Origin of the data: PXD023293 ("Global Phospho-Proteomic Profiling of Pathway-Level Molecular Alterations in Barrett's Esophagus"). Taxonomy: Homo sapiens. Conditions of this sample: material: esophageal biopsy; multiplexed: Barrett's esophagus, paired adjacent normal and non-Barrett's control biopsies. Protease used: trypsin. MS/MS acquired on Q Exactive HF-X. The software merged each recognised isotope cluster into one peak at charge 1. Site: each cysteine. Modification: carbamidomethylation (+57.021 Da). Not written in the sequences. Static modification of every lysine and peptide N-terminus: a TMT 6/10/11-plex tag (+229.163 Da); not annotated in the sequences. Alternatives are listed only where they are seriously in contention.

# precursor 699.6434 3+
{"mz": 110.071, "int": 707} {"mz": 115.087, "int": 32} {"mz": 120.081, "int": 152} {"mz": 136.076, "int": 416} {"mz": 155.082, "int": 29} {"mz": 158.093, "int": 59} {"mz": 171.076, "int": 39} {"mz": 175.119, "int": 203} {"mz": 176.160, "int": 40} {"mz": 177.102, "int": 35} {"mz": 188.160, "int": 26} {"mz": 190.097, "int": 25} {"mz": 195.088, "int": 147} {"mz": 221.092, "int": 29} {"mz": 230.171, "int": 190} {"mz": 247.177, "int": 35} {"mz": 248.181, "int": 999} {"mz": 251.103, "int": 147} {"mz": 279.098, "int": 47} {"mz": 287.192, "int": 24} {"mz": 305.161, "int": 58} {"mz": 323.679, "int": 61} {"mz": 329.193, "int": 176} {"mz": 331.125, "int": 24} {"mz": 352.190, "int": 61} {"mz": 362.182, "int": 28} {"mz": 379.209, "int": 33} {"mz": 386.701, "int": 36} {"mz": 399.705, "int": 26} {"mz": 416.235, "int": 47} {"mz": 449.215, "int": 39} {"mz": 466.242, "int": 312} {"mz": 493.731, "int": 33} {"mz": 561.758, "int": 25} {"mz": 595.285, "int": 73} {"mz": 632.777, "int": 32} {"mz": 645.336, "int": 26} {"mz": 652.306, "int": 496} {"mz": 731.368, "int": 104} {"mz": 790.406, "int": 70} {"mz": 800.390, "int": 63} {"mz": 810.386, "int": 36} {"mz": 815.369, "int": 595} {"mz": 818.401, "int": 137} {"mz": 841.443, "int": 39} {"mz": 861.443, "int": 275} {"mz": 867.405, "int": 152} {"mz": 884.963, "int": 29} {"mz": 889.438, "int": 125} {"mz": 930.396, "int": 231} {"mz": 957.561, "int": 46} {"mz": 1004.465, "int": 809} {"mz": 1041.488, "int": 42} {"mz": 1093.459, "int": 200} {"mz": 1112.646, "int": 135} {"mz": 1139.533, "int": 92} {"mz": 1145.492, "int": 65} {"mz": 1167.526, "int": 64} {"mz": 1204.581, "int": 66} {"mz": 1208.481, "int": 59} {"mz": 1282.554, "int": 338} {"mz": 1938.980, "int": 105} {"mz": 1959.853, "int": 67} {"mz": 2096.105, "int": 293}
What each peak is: y1 +R (175.119), y3 +GF (379.209), y4 +S (466.242), y5 +E (595.285), y6 +G (652.306), y7 +Y (815.369), y8 +D (930.396), y9 +Y (1093.459), y10 +D (1208.481), b5 (731.368), b6 +S (818.401), b7 +A (889.438), b8 +D (1004.465), b9 +Y (1167.526), b10 +D (1282.554), y1-NH3 (158.093), y2-NH3 (305.161), y3-NH3 (362.182), y4-NH3 (449.215), b6-H2O (800.390), b8-H2O++ (493.731), b10-H2O++ (632.777), a6 (790.406), a7 (861.443), a9 (1139.533), internal YG (221.092), internal SY (251.103), internal DY (279.098), internal GSAD (331.125), imm. H (110.071), imm. F (120.081), imm. Y (136.076), cleaved tag (230.171)
Likeliest peptide: HGSYGSADYDYGESGFR
Assignment confidence: 99%
Modifications: only the fixed ones
Elemental formula: C89[13C]4H126N23[15N]O32
Error: +0.4 ppm
Intensity explained: 68%
Bond coverage: 11 of 16
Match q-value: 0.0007
Measured neutral mass: 2095.908 Da